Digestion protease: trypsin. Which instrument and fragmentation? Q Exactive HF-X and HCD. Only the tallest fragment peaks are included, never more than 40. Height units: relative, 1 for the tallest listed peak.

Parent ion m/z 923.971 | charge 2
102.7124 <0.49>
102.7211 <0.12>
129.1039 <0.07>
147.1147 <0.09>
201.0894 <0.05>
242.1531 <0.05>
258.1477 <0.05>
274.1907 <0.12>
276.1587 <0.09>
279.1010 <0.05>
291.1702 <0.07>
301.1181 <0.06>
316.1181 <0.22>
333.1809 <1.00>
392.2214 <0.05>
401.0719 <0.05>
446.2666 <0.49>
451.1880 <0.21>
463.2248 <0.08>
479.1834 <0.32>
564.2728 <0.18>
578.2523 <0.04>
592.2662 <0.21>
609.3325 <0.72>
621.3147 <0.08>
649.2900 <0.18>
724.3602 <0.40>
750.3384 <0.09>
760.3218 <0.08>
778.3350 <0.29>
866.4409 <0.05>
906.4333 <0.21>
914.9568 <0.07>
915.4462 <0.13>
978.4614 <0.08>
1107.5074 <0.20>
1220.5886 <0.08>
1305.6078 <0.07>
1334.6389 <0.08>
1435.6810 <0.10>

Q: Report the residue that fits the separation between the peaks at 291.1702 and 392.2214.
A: A difference of 101.0512 is observed; it matches threonine (T), residue mass 101.0477.

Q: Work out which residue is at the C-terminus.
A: Lysine (K).

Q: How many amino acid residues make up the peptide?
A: 17 amino acid residues.

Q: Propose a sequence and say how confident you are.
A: LGIQTNIENDQTQTSGK (prob. 99%)

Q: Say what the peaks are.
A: 129.1039 is y1-H2O; 147.1147 is y1; 291.1702 is y3; 392.2214 is y4; 914.9568 is prec-H2O++; 978.4614 is y9; 1107.5074 is y10; 1220.5886 is y11; 1334.6389 is y12; 1435.6810 is y13

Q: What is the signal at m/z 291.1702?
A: The m/z 291.1702 peak is y3, meaning the last 3 residues (SGK), charge 1+.

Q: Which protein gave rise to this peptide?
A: Sugar phosphate isomerase (KII88_07155, A0AB35G055, Leuconostoc gelidum), residues 123 to 139; number of other genes with the same peptide: 2.

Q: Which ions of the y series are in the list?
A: y1, y3, y4, y9, y10, y11, y12 and y13.

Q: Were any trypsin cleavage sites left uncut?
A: None were missed.